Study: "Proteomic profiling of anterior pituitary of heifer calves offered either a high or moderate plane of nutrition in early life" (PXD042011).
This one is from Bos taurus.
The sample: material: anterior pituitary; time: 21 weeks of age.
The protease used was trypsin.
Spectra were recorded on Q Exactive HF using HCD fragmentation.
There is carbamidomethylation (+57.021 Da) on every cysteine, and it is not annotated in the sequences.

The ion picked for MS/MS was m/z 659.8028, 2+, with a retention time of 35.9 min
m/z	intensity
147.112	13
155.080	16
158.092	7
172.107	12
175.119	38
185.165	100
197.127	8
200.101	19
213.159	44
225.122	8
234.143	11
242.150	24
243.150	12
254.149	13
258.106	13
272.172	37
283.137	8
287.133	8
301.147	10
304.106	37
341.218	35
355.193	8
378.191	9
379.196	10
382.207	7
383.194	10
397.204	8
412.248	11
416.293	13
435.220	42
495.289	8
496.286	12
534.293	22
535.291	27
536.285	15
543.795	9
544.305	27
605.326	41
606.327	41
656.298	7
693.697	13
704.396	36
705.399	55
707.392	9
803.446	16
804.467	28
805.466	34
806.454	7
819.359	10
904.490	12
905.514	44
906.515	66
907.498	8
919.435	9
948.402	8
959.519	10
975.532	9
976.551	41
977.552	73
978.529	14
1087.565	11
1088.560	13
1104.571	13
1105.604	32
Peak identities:
147.112  y1
234.143  y2
258.106  b3
379.196  y3-H2O
397.204  y3
656.298  y6
819.359  y7
948.402  y8
Candidate: GAEIEYGMAYSK (prob. 90%)
Modified residues: none
Theoretical neutral mass: 1317.5911 Da
Precursor mass error: -0.0 ppm
Share of listed intensity explained: 6%
Taxon: Bos taurus
Precursor neutral mass: 1317.591 Da